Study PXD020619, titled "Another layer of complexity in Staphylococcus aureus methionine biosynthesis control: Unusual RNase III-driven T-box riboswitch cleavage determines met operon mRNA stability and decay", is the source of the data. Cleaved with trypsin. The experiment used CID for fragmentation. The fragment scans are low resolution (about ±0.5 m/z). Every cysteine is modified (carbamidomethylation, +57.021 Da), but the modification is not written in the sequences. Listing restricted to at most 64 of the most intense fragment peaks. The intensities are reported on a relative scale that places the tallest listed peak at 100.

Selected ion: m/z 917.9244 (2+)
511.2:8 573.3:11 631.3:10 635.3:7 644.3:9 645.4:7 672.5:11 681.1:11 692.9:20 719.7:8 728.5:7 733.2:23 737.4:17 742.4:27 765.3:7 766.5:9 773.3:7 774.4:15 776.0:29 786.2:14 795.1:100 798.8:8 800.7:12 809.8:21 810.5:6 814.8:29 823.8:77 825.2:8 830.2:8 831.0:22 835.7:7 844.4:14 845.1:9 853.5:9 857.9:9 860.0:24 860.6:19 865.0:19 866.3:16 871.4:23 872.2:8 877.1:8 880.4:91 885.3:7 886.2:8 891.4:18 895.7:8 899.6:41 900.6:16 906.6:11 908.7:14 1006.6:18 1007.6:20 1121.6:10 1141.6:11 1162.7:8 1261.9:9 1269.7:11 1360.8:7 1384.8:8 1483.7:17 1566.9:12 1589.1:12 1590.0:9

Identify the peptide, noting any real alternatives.
HMLEK(+8)EDSYQDVYLG 0.99

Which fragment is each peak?
* 880.4 = b14++
* 823.8 = b13++
* 891.4 = b7+
* 1483.7 = b12+
* 1566.9 = y13+
* 1141.6 = b9+
* 1269.7 = b10+
* 511.2 = b4+
* 1384.8 = b11+
* 635.3 = b10++

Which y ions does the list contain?
y13.

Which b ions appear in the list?
b4, b7, b9, b10, b11, b12, b13 and b14.